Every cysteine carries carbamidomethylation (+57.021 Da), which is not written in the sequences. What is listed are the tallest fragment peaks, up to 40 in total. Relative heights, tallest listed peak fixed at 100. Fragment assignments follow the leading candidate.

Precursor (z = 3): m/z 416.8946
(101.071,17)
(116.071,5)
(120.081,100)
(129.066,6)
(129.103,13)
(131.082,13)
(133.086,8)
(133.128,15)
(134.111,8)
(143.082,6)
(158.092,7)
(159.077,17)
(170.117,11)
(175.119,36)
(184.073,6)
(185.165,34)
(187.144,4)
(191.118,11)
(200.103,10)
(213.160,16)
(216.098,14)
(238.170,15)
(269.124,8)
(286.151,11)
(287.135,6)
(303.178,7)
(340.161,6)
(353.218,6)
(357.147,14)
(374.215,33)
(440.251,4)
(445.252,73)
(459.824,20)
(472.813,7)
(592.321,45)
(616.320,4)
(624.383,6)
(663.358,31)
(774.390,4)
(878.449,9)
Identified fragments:
  175.119 y1 +R
  303.178 y2 +Q
  374.215 y3 +A
  445.252 y4 +A
  592.321 y5 +F
  663.358 y6 +A
  878.449 y8 +SQ
  213.160 b2 +VL
  158.092 y1-NH3
  286.151 y2-NH3
  774.390 y7-NH3
  353.218 b4-H2O
  440.251 b5-H2O
  185.165 a2
  131.082 int. SA-CO
  143.082 int. AA
  159.077 int. SA
  200.103 int. QA
  216.098 int. SQ
  269.124 int. ASQ-H2O
  287.135 int. ASQ
  101.071 imm Q
  120.081 imm F
Plausible peptides:
1) VLSASQAFAAQR (confident, 99%)
Modifications: none | Formula: C54H89N17O17 | Calculated mass: 1247.6622 Da | Error: -0.2 ppm | Cleavages seen: 8 of 11 | Observed mass: 1247.662 Da | Residues whose order the peaks leave open: V1-L2, S3-A4, S5-Q6

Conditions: Organism(s): Homo sapiens. Sample details: material: T lymphocyte nuclei; extract: TiO2 phosphopeptide enrichment; silac mix: resting vs IL-2 stimulated 5 min. The protease here was trypsin. The data were collected using HCD fragmentation.